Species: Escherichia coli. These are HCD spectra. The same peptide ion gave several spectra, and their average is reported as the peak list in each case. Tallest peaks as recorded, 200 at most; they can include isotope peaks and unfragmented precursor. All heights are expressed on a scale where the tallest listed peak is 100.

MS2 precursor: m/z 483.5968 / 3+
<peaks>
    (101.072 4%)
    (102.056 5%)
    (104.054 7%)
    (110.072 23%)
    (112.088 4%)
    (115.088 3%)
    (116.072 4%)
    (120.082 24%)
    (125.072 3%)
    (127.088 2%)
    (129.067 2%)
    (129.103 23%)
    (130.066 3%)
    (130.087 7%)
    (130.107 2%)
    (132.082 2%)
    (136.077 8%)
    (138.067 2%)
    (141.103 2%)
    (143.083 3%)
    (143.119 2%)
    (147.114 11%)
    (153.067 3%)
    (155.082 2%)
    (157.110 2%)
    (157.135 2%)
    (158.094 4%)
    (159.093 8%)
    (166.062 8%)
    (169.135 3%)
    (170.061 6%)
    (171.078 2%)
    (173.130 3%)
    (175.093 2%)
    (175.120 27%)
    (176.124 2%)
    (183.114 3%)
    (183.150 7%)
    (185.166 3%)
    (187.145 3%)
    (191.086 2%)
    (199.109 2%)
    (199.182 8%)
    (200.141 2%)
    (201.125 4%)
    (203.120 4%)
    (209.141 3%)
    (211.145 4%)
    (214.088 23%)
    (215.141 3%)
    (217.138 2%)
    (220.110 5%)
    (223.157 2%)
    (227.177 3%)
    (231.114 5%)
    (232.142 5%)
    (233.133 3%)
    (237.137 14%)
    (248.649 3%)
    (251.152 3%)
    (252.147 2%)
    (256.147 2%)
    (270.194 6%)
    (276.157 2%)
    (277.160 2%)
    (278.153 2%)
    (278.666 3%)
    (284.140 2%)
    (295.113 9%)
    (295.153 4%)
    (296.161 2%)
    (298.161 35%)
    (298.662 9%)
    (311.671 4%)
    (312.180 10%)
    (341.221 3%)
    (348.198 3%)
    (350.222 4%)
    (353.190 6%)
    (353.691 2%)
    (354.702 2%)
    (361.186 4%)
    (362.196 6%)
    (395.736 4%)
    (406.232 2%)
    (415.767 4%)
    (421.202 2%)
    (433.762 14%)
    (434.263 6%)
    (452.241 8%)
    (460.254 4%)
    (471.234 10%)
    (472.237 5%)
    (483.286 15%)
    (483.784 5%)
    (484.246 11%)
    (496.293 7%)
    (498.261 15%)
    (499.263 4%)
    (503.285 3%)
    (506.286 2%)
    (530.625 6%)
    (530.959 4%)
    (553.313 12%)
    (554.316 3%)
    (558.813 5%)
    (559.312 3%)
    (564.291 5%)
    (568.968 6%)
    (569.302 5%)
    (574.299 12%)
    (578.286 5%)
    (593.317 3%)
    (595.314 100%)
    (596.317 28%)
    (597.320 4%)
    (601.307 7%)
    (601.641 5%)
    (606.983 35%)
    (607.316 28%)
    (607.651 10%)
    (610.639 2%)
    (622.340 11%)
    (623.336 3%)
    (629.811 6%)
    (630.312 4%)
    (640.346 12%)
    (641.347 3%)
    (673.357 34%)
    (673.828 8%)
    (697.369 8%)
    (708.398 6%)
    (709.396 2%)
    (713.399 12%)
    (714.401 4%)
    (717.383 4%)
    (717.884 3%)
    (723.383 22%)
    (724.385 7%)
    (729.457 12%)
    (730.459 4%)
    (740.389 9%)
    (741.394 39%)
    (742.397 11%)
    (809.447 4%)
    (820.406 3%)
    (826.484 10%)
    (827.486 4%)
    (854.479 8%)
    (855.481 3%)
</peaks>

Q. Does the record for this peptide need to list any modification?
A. None.

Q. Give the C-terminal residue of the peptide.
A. Arginine, symbol R.

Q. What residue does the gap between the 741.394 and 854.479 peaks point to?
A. The residue mass of leucine or isoleucine (L/I) is 113.084, which matches the gap of 113.085.

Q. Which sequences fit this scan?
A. RLPEGSTLPWHR - 0.99

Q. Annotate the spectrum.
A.
- immonium E, 102.06
- immonium H, 110.07
- immonium R-NH3, 112.09
- b2-NH3 2+, 127.09
- y1-H2O, 157.11
- y1-NH3, 158.09
- immonium W, 159.09
- y1, 175.12
- y1 iso1, 176.12
- int(LP-CO), 183.15
- int(TL-CO), 187.15
- int(LP), 211.15
- int(TL), 215.14
- b4 2+, 248.65
- int(PW-CO), 256.15
- b2, 270.19
- b5 2+, 277.16
- int(PW), 284.14
- y2-NH3, 295.15
- y4 2+, 298.16
- y4 2+ iso1, 298.66
- b6-H2O 2+, 311.67
- y2, 312.18
- b3-NH3, 350.22
- y5 2+, 354.70
- b7-H2O 2+, 362.20
- int(PWH), 421.20
- b4, 496.29
- y3, 498.26
- y3 iso1, 499.26
- b5, 553.31
- b5 iso1, 554.32
- y4-NH3, 578.29
- y4, 595.31
- y4 iso1, 596.32
- y4 iso2, 597.32
- b6-H2O, 622.34
- b6-H2O iso1, 623.34
- b6, 640.35
- b6 iso1, 641.35
- y5, 708.40
- y5 iso1, 709.40
- a7, 713.40
- a7 iso1, 714.40
- b7-H2O, 723.38
- b7-H2O iso1, 724.39
- b7, 741.39
- b7 iso1, 742.40
- y6, 809.45
- a8, 826.48
- a8 iso1, 827.49
- b8, 854.48
- b8 iso1, 855.48

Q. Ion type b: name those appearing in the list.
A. b2, b4, b5, b6, b7 and b8.

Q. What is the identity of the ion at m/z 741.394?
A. Peak m/z 741.394 -> b7: the first 7 residues (RLPEGST), charge 1+.

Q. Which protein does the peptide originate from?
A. DNA base-flipping protein (atl, P0AFP2), residues 74 to 85.